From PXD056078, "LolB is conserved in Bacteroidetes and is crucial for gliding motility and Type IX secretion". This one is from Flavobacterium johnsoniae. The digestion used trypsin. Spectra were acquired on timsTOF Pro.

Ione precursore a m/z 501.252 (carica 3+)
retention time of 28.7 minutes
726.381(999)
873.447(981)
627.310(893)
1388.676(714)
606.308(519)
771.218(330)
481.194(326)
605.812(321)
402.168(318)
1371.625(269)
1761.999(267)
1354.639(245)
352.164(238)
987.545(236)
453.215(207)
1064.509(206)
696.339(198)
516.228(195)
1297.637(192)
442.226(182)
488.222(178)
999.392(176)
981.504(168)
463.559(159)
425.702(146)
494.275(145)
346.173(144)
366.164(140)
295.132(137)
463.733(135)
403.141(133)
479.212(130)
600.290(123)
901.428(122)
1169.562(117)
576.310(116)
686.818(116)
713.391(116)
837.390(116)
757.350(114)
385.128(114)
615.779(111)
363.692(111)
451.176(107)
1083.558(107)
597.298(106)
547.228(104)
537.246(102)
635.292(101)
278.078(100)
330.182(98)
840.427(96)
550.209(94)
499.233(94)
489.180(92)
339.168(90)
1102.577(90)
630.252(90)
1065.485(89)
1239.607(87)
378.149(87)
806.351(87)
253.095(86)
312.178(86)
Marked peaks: 627.310 is y5+ | 726.381 is y6+ +V | 363.692 is y6++ | 873.447 is y7+ +F | 1388.676 is y11+ | 463.559 is y11+++ | 516.228 is b4+ | 1083.558 is y9-NH3+ | 605.812 is y10-H2O++ | 606.308 is y10-NH3++ | 1371.625 is y11-NH3+ | 352.164 is int. VHD | 403.141 is int. C[+57.0215]QN | 499.233 is int. FVHD
Sequence: IC[+57.0215]QNIFVHDVEK, 0.90
Mods: carbamidomethylation on C2; Matched intensity: 44%; Observed mass: 1500.734 Da